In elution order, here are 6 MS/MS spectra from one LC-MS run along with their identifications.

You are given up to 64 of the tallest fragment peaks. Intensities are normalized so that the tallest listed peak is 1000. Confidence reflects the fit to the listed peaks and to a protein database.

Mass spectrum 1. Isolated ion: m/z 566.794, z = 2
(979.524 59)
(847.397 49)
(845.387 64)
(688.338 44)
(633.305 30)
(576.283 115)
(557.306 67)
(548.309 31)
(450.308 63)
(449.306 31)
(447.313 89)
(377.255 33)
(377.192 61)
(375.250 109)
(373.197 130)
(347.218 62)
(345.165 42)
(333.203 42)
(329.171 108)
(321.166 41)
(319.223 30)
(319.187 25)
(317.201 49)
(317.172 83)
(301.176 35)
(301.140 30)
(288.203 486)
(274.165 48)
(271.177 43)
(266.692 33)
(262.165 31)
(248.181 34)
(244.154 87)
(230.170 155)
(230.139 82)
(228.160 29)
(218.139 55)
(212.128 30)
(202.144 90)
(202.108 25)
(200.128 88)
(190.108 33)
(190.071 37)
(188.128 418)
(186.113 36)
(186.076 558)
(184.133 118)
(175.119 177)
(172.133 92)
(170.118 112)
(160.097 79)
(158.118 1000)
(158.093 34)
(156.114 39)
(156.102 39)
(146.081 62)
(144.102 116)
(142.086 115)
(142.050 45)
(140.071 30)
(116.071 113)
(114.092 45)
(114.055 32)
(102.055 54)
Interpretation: [+229.1629]-SSGDGPDLR (prob. 99%)
PTMs: a TMT 6/10/11-plex tag on the N-terminus | Share of listed intensity explained: 20% | Species: Mus musculus | Order not shown by the fragments: S2-D4, P6-D7
Fragment ions:
(979.524 59) <?>
(847.397 49) <?>
(845.387 64) <b7>
(688.338 44) <?>
(633.305 30) <b5>
(576.283 115) <b4>
(557.306 67) <y5>
(548.309 31) <?>
(450.308 63) <?>
(449.306 31) <?>
(447.313 89) <?>
(377.255 33) <?>
(377.192 61) <?>
(375.250 109) <?>
(373.197 130) <?>
(347.218 62) <?>
(345.165 42) <?>
(333.203 42) <?>
(329.171 108) <?>
(321.166 41) <?>
(319.223 30) <?>
(319.187 25) <?>
(317.201 49) <b1>
(317.172 83) <?>
(301.176 35) <?>
(301.140 30) <?>
(288.203 486) <y2>
(274.165 48) <?>
(271.177 43) <y2-NH3>
(266.692 33) <?>
(262.165 31) <?>
(248.181 34) <?>
(244.154 87) <?>
(230.170 155) <tag ion>
(230.139 82) <?>
(228.160 29) <?>
(218.139 55) <?>
(212.128 30) <?>
(202.144 90) <?>
(202.108 25) <?>
(200.128 88) <?>
(190.108 33) <?>
(190.071 37) <?>
(188.128 418) <?>
(186.113 36) <?>
(186.076 558) <?>
(184.133 118) <?>
(175.119 177) <y1>
(172.133 92) <?>
(170.118 112) <?>
(160.097 79) <?>
(158.118 1000) <?>
(158.093 34) <y1-NH3>
(156.114 39) <?>
(156.102 39) <?>
(146.081 62) <?>
(144.102 116) <?>
(142.086 115) <?>
(142.050 45) <?>
(140.071 30) <?>
(116.071 113) <?>
(114.092 45) <?>
(114.055 32) <?>
(102.055 54) <?>

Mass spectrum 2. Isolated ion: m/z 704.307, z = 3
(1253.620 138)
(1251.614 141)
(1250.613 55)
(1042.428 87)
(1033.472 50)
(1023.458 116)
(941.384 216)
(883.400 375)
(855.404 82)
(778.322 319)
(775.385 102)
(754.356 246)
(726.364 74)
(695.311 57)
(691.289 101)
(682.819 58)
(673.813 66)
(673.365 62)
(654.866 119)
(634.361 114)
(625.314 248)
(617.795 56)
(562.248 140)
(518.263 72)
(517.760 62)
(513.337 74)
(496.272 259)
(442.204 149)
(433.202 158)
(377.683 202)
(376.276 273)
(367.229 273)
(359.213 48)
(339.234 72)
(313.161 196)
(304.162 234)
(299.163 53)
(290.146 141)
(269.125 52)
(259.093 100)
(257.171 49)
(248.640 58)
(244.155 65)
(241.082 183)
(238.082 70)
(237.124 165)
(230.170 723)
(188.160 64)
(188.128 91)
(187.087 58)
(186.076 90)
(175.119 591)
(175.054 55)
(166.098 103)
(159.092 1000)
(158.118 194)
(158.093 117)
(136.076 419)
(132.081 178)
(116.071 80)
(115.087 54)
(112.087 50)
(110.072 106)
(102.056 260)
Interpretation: [+229.1629]-HEEEEWTYSEEEER (prob. 99%)
PTMs: a TMT 6/10/11-plex tag on the N-terminus | Share of listed intensity explained: 69% | Species: Mus musculus | Order not shown by the fragments: none
Fragment ions:
(1253.620 138) <?>
(1251.614 141) <?>
(1250.613 55) <?>
(1042.428 87) <y8>
(1033.472 50) <?>
(1023.458 116) <?>
(941.384 216) <y7>
(883.400 375) <b5>
(855.404 82) <a5>
(778.322 319) <y6>
(775.385 102) <?>
(754.356 246) <b4>
(726.364 74) <a4>
(695.311 57) <?>
(691.289 101) <y5>
(682.819 58) <?>
(673.813 66) <?>
(673.365 62) <?>
(654.866 119) <?>
(634.361 114) <?>
(625.314 248) <b3>
(617.795 56) <?>
(562.248 140) <y4>
(518.263 72) <?>
(517.760 62) <?>
(513.337 74) <?>
(496.272 259) <b2>
(442.204 149) <b5 2+>
(433.202 158) <y3>
(377.683 202) <b4 2+>
(376.276 273) <?>
(367.229 273) <b1>
(359.213 48) <?>
(339.234 72) <a1>
(313.161 196) <b3 2+>
(304.162 234) <y2>
(299.163 53) <?>
(290.146 141) <?>
(269.125 52) <?>
(259.093 100) <internal EE>
(257.171 49) <?>
(248.640 58) <b2 2+>
(244.155 65) <?>
(241.082 183) <internal EE-H2O>
(238.082 70) <?>
(237.124 165) <?>
(230.170 723) <tag ion>
(188.160 64) <?>
(188.128 91) <?>
(187.087 58) <?>
(186.076 90) <?>
(175.119 591) <y1>
(175.054 55) <?>
(166.098 103) <?>
(159.092 1000) <immonium W>
(158.118 194) <?>
(158.093 117) <y1-NH3>
(136.076 419) <immonium Y>
(132.081 178) <?>
(116.071 80) <?>
(115.087 54) <?>
(112.087 50) <immonium R-NH3>
(110.072 106) <immonium H>
(102.056 260) <immonium E>

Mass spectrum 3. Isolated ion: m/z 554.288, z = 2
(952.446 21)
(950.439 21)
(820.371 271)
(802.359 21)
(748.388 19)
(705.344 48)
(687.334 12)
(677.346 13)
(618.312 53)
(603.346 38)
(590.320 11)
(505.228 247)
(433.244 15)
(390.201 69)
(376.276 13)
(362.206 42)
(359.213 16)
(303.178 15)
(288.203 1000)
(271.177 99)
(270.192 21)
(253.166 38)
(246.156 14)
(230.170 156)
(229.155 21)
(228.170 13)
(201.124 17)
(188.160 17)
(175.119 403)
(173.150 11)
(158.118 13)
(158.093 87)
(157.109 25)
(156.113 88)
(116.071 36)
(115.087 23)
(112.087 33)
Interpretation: [+229.1629]-C[+57.0215]DLSDIR (prob. 99%)
PTMs: a TMT 6/10/11-plex tag on the N-terminus and carbamidomethylation on C1 | Share of listed intensity explained: 87% | Species: Mus musculus | Order not shown by the fragments: none
Fragment ions:
(952.446 21) <?>
(950.439 21) <?>
(820.371 271) <b5>
(802.359 21) <b5-H2O>
(748.388 19) <?>
(705.344 48) <b4>
(687.334 12) <b4-H2O>
(677.346 13) <a4>
(618.312 53) <b3>
(603.346 38) <y5>
(590.320 11) <a3>
(505.228 247) <b2>
(433.244 15) <?>
(390.201 69) <b1>
(376.276 13) <?>
(362.206 42) <a1>
(359.213 16) <?>
(303.178 15) <?>
(288.203 1000) <y2>
(271.177 99) <y2-NH3>
(270.192 21) <y2-H2O>
(253.166 38) <?>
(246.156 14) <?>
(230.170 156) <tag ion>
(229.155 21) <?>
(228.170 13) <?>
(201.124 17) <internal LS>
(188.160 17) <?>
(175.119 403) <y1>
(173.150 11) <?>
(158.118 13) <?>
(158.093 87) <y1-NH3>
(157.109 25) <y1-H2O>
(156.113 88) <?>
(116.071 36) <?>
(115.087 23) <?>
(112.087 33) <immonium R-NH3>

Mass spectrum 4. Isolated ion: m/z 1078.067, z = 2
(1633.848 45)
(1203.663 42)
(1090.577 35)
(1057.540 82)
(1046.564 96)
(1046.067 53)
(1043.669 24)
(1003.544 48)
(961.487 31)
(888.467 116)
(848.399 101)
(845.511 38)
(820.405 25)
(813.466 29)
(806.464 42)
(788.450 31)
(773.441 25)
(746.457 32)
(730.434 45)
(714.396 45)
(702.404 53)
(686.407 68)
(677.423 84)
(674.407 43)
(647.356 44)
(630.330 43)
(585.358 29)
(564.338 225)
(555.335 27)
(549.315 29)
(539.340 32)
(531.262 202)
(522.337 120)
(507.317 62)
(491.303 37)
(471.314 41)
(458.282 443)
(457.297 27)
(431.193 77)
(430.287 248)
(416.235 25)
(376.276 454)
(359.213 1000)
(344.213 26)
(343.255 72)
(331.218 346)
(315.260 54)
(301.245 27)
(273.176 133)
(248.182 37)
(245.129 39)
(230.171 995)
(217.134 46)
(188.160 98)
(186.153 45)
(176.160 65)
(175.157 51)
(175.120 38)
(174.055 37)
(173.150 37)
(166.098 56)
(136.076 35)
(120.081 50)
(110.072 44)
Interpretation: [+229.1629]-EVPFADLSNM[+15.9949]EIGMK[+229.1629] (prob. 99%)
PTMs: a TMT 6/10/11-plex tag on the N-terminus, oxidation on M10 and a TMT 6/10/11-plex tag on K15 | Share of listed intensity explained: 70% | Species: Mus musculus | Order not shown by the fragments: L7-M10
Fragment ions:
(1633.848 45) <y13-CH4SO>
(1203.663 42) <y9-CH4SO>
(1090.577 35) <y8-CH4SO>
(1057.540 82) <?>
(1046.564 96) <precursor-CH4SO 2+ M+1>
(1046.067 53) <precursor-CH4SO 2+>
(1043.669 24) <?>
(1003.544 48) <y7-CH4SO>
(961.487 31) <?>
(888.467 116) <b6>
(848.399 101) <?>
(845.511 38) <?>
(820.405 25) <?>
(813.466 29) <?>
(806.464 42) <y5>
(788.450 31) <y5-H2O>
(773.441 25) <b5>
(746.457 32) <?>
(730.434 45) <?>
(714.396 45) <?>
(702.404 53) <b4>
(686.407 68) <?>
(677.423 84) <y4>
(674.407 43) <a4>
(647.356 44) <?>
(630.330 43) <?>
(585.358 29) <?>
(564.338 225) <y3>
(555.335 27) <b3>
(549.315 29) <?>
(539.340 32) <?>
(531.262 202) <?>
(522.337 120) <?>
(507.317 62) <y2>
(491.303 37) <?>
(471.314 41) <?>
(458.282 443) <b2>
(457.297 27) <?>
(431.193 77) <internal PFAD>
(430.287 248) <a2>
(416.235 25) <?>
(376.276 454) <y1>
(359.213 1000) <b1>
(344.213 26) <?>
(343.255 72) <?>
(331.218 346) <a1>
(315.260 54) <?>
(301.245 27) <?>
(273.176 133) <?>
(248.182 37) <?>
(245.129 39) <internal PF>
(230.171 995) <tag ion>
(217.134 46) <internal PF-CO>
(188.160 98) <?>
(186.153 45) <?>
(176.160 65) <?>
(175.157 51) <?>
(175.120 38) <?>
(174.055 37) <?>
(173.150 37) <?>
(166.098 56) <?>
(136.076 35) <?>
(120.081 50) <immonium F>
(110.072 44) <?>

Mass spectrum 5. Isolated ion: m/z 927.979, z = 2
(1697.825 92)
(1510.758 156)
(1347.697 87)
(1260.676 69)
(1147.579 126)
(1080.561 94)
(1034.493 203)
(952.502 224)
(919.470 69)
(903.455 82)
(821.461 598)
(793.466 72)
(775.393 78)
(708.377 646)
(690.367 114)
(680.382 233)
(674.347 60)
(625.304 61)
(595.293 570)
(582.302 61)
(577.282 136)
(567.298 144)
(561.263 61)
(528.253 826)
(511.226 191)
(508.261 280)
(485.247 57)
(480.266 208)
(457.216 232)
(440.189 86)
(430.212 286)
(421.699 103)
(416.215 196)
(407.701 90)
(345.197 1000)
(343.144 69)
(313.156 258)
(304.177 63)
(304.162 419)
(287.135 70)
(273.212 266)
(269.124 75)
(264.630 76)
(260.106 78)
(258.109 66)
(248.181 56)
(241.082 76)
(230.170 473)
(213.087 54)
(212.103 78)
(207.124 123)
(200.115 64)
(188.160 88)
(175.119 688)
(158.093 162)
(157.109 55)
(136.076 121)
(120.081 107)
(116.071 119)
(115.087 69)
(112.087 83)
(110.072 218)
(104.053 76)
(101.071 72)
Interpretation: [+229.1629]-DYSLIMQTLQEER (prob. 99%)
PTMs: a TMT 6/10/11-plex tag on the N-terminus | Share of listed intensity explained: 64% | Species: Mus musculus | Order not shown by the fragments: Q10-E11
Fragment ions:
(1697.825 92) <?>
(1510.758 156) <y12>
(1347.697 87) <y11>
(1260.676 69) <?>
(1147.579 126) <y9>
(1080.561 94) <b7>
(1034.493 203) <y8>
(952.502 224) <b6>
(919.470 69) <precursor-NH3 2+>
(903.455 82) <y7>
(821.461 598) <b5>
(793.466 72) <a5>
(775.393 78) <y6>
(708.377 646) <b4>
(690.367 114) <b4-H2O>
(680.382 233) <a4>
(674.347 60) <y5>
(625.304 61) <?>
(595.293 570) <b3>
(582.302 61) <?>
(577.282 136) <b3-H2O>
(567.298 144) <a3>
(561.263 61) <y4>
(528.253 826) <?>
(511.226 191) <?>
(508.261 280) <b2>
(485.247 57) <?>
(480.266 208) <a2>
(457.216 232) <?>
(440.189 86) <?>
(430.212 286) <?>
(421.699 103) <?>
(416.215 196) <?>
(407.701 90) <?>
(345.197 1000) <b1>
(343.144 69) <?>
(313.156 258) <?>
(304.177 63) <?>
(304.162 419) <y2>
(287.135 70) <y2-NH3>
(273.212 266) <?>
(269.124 75) <?>
(264.630 76) <?>
(260.106 78) <internal MQ>
(258.109 66) <internal QE>
(248.181 56) <?>
(241.082 76) <?>
(230.170 473) <tag ion>
(213.087 54) <?>
(212.103 78) <?>
(207.124 123) <?>
(200.115 64) <?>
(188.160 88) <?>
(175.119 688) <y1>
(158.093 162) <y1-NH3>
(157.109 55) <y1-H2O>
(136.076 121) <immonium Y>
(120.081 107) <?>
(116.071 119) <?>
(115.087 69) <?>
(112.087 83) <immonium R-NH3>
(110.072 218) <?>
(104.053 76) <immonium M>
(101.071 72) <immonium Q>

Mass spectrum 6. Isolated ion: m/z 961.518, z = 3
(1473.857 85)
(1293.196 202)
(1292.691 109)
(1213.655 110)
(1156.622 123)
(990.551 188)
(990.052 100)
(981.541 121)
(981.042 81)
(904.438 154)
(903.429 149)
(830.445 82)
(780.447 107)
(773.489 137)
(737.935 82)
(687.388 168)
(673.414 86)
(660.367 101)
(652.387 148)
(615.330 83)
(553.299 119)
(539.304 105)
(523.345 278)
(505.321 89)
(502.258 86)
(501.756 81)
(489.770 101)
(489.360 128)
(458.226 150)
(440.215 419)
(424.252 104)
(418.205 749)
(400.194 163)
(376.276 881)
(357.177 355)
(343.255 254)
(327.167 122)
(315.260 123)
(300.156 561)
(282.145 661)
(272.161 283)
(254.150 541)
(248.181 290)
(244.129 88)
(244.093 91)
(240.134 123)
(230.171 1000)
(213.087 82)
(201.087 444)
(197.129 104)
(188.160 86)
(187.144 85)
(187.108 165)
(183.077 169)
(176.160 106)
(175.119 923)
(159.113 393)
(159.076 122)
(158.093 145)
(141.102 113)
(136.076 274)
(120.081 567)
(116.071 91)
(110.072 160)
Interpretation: [+42.0106]-ASVGTLAFDEYGRPFLIIK[+229.1629]DQDR (prob. 90%)
PTMs: acetylation on the N-terminus and a TMT 6/10/11-plex tag on K19 | Share of listed intensity explained: 60% | Species: Mus musculus | Order not shown by the fragments: A1-S2, A7-D9, E10-R13, P14-D20, Q21-D22
Fragment ions:
(1473.857 85) <y10>
(1293.196 202) <?>
(1292.691 109) <?>
(1213.655 110) <?>
(1156.622 123) <y17 2+>
(990.551 188) <y14 2+ M+1>
(990.052 100) <y14 2+>
(981.541 121) <y14-NH3 2+>
(981.042 81) <y14-H2O 2+>
(904.438 154) <b9>
(903.429 149) <?>
(830.445 82) <?>
(780.447 107) <?>
(773.489 137) <?>
(737.935 82) <?>
(687.388 168) <?>
(673.414 86) <?>
(660.367 101) <?>
(652.387 148) <?>
(615.330 83) <?>
(553.299 119) <b6-H2O>
(539.304 105) <?>
(523.345 278) <?>
(505.321 89) <?>
(502.258 86) <?>
(501.756 81) <?>
(489.770 101) <?>
(489.360 128) <?>
(458.226 150) <b5>
(440.215 419) <b5-H2O>
(424.252 104) <?>
(418.205 749) <y3>
(400.194 163) <y3-H2O>
(376.276 881) <?>
(357.177 355) <b4>
(343.255 254) <?>
(327.167 122) <?>
(315.260 123) <?>
(300.156 561) <b3>
(282.145 661) <b3-H2O>
(272.161 283) <a3>
(254.150 541) <?>
(248.181 290) <?>
(244.129 88) <internal SVG>
(244.093 91) <internal DQ>
(240.134 123) <?>
(230.171 1000) <tag ion>
(213.087 82) <?>
(201.087 444) <b2>
(197.129 104) <?>
(188.160 86) <?>
(187.144 85) <?>
(187.108 165) <internal SV>
(183.077 169) <b2-H2O>
(176.160 106) <?>
(175.119 923) <y1>
(159.113 393) <internal SV-CO>
(159.076 122) <internal GT>
(158.093 145) <y1-NH3>
(141.102 113) <?>
(136.076 274) <immonium Y>
(120.081 567) <immonium F>
(116.071 91) <?>
(110.072 160) <?>

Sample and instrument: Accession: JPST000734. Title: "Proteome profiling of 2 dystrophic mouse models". The specimen is from Mus musculus. Digestion of the proteins employed trypsin. Instrument and fragmentation method: Q Exactive, HCD.